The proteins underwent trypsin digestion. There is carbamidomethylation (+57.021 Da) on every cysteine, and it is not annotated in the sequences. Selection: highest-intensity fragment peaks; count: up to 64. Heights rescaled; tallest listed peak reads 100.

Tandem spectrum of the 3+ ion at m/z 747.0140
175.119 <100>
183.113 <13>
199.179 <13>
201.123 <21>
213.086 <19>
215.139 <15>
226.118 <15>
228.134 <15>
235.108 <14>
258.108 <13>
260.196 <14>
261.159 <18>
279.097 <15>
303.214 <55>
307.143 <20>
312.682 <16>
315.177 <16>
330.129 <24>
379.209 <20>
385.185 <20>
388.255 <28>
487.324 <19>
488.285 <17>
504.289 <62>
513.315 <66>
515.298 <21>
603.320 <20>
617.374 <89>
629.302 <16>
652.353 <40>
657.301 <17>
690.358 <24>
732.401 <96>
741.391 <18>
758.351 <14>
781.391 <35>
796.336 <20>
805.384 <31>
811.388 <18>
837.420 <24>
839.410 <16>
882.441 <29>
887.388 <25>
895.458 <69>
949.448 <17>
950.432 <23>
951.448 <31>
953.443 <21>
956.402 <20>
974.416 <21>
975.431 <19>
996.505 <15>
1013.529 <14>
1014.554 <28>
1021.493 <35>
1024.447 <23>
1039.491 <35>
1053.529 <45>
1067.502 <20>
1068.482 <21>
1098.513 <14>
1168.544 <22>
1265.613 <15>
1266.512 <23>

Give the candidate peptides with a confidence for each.
  GLYGEHTESPDGTYDISNKR | near certain

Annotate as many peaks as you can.
- 175.12: y1
- 183.11: int. IS-H2O
- 201.12: int. IS
- 213.09: int. PD
- 279.10: int. YD
- 303.21: y2
- 504.29: y4
- 617.37: y5
- 629.30: a6
- 657.30: b6
- 732.40: y6
- 758.35: b7
- 887.39: b8
- 895.46: y7
- 953.44: y17++
- 956.40: b9-H2O
- 974.42: b9
- 996.51: y8
- 1024.45: b19-NH3++
- 1053.53: y9
- 1168.54: y10
- 1265.61: y11
Another precursor seems to contribute: RLTGSHETSSINDFSSGVANR (3+, m/z 745.70): y6 603.32, b6 652.35, b7 781.39, y8 837.42, b8 882.44